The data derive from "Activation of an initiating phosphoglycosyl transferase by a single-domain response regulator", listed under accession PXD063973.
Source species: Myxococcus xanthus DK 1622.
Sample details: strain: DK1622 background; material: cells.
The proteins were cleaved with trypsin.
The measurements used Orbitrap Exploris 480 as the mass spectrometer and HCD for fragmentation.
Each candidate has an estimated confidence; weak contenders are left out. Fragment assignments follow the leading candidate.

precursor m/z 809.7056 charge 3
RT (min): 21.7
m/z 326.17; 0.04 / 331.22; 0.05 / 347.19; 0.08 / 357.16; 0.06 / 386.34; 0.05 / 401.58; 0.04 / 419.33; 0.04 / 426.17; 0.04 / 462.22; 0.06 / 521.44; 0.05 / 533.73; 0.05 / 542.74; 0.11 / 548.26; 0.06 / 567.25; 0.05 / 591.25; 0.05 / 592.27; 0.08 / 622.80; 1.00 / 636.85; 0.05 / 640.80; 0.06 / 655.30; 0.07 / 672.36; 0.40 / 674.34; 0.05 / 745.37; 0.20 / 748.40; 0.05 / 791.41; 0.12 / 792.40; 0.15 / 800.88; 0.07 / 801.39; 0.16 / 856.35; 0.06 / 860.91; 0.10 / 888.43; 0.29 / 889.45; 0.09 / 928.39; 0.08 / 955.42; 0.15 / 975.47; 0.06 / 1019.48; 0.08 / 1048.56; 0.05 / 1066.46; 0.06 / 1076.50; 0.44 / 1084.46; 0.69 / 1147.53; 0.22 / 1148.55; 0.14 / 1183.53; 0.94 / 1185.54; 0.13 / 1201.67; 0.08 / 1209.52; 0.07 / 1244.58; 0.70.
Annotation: 347.19 -> y3; 462.22 -> y4; 672.36 -> y6; 801.39 -> y7; 888.43 -> y8; 1019.48 -> y9; 1076.50 -> y10; 1147.53 -> y11; 1244.58 -> y12; 622.80 -> y12^2; 1185.54 -> y23^2; 567.25 -> b6; 856.35 -> b9; 955.42 -> b10; 1084.46 -> b11; 542.74 -> b11^2; 1183.53 -> b12; 592.27 -> b12^2; 533.73 -> b11-H2O^2; 326.17 -> int(EVP); 357.16 -> int(PAGM)
Plausible peptides:
* GVGSEHSDSVEVPAGMSEPLDAEK [99%]
Modified residues: none | Molecular formula: C100H159N27O41S | Error: +1.7 ppm | Cleavages seen: 14 of 23 | From protein: Peptidase M54 (MXAN_5623, Q1D0R1) | Organism: Myxococcus xanthus | Order taken from the database: V2-H6, S7-S9, P19-L20, A22-K24